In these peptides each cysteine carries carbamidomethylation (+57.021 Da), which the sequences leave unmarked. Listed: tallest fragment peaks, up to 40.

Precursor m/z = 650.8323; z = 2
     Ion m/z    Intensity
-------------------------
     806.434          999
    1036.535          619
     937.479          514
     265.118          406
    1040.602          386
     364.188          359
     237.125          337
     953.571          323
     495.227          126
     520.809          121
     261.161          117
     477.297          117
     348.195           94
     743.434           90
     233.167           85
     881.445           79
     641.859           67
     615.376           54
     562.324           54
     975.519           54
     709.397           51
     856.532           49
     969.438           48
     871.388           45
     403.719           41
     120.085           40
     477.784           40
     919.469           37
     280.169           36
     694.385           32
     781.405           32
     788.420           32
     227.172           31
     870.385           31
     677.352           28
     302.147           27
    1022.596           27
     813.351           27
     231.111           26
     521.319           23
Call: TYVMPFGLGTSK
Confidence: good
Alternative assignments: none
Modifications: none
Chemical formula: C60H93N13O17S
Monoisotopic mass: 1299.6533 Da
Error: -2.5 ppm
Share of listed intensity explained: 63%
Neutral mass: 1299.650 Da
Order not fixed by the main ion series: T1-Y2, G7-K12
Annotation: 237.125 -> a_2+, 265.118 -> b_2+, 302.147 -> int PFG, 364.188 -> b_3+, 403.719 -> y_8++, 495.227 -> b_4+, 562.324 -> y_6+, 709.397 -> y_7+, 788.420 -> y_8-H2O+, 806.434 -> y_8+, 919.469 -> y_9-H2O+, 937.479 -> y_9+, 1036.535 -> y_10+

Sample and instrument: Protease: trypsin.